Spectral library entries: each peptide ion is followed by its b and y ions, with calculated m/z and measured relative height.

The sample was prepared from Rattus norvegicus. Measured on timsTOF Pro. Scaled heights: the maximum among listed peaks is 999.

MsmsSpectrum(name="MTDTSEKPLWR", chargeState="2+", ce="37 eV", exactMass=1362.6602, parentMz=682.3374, mz=[449.170, 474.282, 571.335, 699.430, 828.473, 915.505, 1016.552, 1131.579, 1189.556, 1232.627], i=[999, 809, 392, 582, 417, 632, 417, 784, 569, 240], assignment=["b4", "y3", "y4", "y5", "y6", "y7", "y8", "y9", "b10", "y10"])

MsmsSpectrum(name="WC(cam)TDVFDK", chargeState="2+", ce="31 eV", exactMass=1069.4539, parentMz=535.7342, mz=[347.117, 409.208, 448.165, 508.277, 563.192, 623.304, 724.351, 884.382, 924.356], i=[354, 389, 76, 576, 638, 805, 825, 999, 354], assignment=["b2", "y3", "b3", "y4", "b4", "y5", "y6", "y7", "b7"])

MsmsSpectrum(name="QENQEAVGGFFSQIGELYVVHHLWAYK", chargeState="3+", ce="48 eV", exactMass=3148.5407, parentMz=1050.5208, mz=[372.151, 381.213, 500.210, 527.285, 567.293, 576.819, 629.253, 658.351, 680.377, 700.290, 714.893, 779.414, 799.358, 807.925, 817.436, 856.380, 864.467, 913.401, 928.496, 954.494, 972.012, 1045.547, 1053.563, 1060.469, 1119.081, 1147.591, 1152.631, 1176.102, 1225.636, 1235.593, 1261.155, 1315.695, 1325.676, 1385.175, 1389.706, 1420.693, 1428.779, 1446.727, 1557.821, 1614.843], i=[754, 420, 629, 350, 300, 341, 350, 337, 524, 416, 420, 287, 350, 37, 250, 395, 395, 258, 37, 83, 320, 487, 233, 175, 391, 549, 229, 999, 458, 296, 83, 83, 595, 187, 204, 254, 104, 483, 108, 150], assignment=["b3", "y3", "b4", "y8++", "y4", "y9++", "b5", "y10++", "y5", "b6", "y11++", "y12++", "b7", "y13++", "y6", "b8", "y14++", "b9", "y15++", "y7", "y16++", "y17++", "y8", "b10", "y18++", "y19++", "y9", "y20++", "y21++", "b22++", "y22++", "y10", "y23++", "b24++", "y24++", "b25++", "y11", "y25++", "y12", "y13"])

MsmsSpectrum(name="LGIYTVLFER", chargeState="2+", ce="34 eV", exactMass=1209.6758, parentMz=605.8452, mz=[284.197, 304.162, 447.260, 451.230, 548.308, 564.314, 647.376, 663.382, 760.460, 764.430, 907.529, 927.493, 1040.578, 1097.599], i=[157, 182, 61, 314, 91, 322, 30, 553, 92, 999, 54, 645, 78, 190], assignment=["b3", "y2", "b4", "y3", "b5", "y4", "b6", "y5", "b7", "y6", "b8", "y7", "y8", "y9"])

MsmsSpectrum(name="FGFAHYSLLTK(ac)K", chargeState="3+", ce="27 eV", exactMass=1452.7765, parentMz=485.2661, mz=[205.097, 266.179, 280.634, 317.218, 352.166, 418.266, 516.298, 531.350, 551.816, 560.262, 625.351, 644.434, 653.861, 654.343, 723.325, 731.466, 810.357, 894.529, 923.441, 1031.588, 1102.625], i=[292, 161, 294, 136, 116, 342, 170, 329, 186, 138, 469, 174, 999, 195, 116, 256, 181, 134, 163, 122, 143], assignment=["b2", "y4++", "b5++", "y2", "b3", "y3", "y8++", "y4", "y9++", "b5", "y10++", "y5", "y11++", "b11++", "b6", "y6", "b7", "y7", "b8", "y8", "y9"])

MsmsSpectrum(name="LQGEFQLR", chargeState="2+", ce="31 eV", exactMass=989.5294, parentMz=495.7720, mz=[242.150, 288.203, 416.262, 428.214, 563.330, 575.282, 692.373, 749.394, 877.453], i=[105, 64, 124, 71, 209, 78, 124, 999, 253], assignment=["b2", "y2", "y3", "b4", "y4", "b5", "y5", "y6", "y7"])

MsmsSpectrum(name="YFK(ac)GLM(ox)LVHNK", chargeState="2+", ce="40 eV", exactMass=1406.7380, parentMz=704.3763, mz=[261.156, 311.139, 398.215, 481.245, 497.283, 538.266, 610.367, 651.350, 757.403, 798.385, 870.487, 911.470, 927.508, 1010.538, 1097.614, 1244.682], i=[602, 559, 850, 999, 404, 383, 432, 631, 411, 64, 638, 312, 659, 234, 468, 85], assignment=["y2", "b2", "y3", "b3", "y4", "b4", "y5", "b5", "y6", "b6", "y7", "b7", "y8", "b8", "y9", "y10"])

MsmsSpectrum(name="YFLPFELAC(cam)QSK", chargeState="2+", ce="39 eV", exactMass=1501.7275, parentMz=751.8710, mz=[234.145, 311.139, 362.203, 424.223, 522.234, 593.271, 706.355, 797.387, 835.398, 981.508, 982.466, 1079.519, 1192.603, 1339.672], i=[326, 999, 350, 163, 380, 418, 282, 306, 510, 102, 153, 788, 333, 207], assignment=["y2", "b2", "y3", "b3", "y4", "y5", "y6", "b6", "y7", "b8", "y8", "y9", "y10", "y11"])

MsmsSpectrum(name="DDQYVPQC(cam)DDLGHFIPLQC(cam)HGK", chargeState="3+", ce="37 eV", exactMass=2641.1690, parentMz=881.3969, mz=[231.061, 341.193, 359.120, 420.213, 476.755, 501.224, 522.183, 550.289, 621.251, 629.282, 647.330, 703.872, 718.304, 742.366, 761.385, 818.899, 839.419, 846.363, 898.914, 902.386, 952.503, 1011.470, 1061.004, 1099.572, 1142.536, 1206.565, 1236.631, 1349.531], i=[116, 17, 358, 180, 17, 127, 834, 240, 857, 112, 144, 169, 54, 99, 142, 167, 97, 142, 169, 139, 77, 999, 427, 75, 236, 122, 94, 171], assignment=["b2", "y3", "b3", "y7++", "y8++", "y4", "b4", "y9++", "b5", "y5", "y11++", "y12++", "b6", "y6", "y13++", "y14++", "y7", "b7", "y15++", "b15++", "y8", "y17++", "y18++", "y9", "y19++", "y20++", "y10", "b11"])

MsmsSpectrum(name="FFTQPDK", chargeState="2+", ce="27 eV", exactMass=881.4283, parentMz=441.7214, mz=[295.144, 359.193, 487.251, 524.250, 588.299, 735.367], i=[206, 610, 411, 514, 999, 419], assignment=["b2", "y3", "y4", "b4", "y5", "y6"])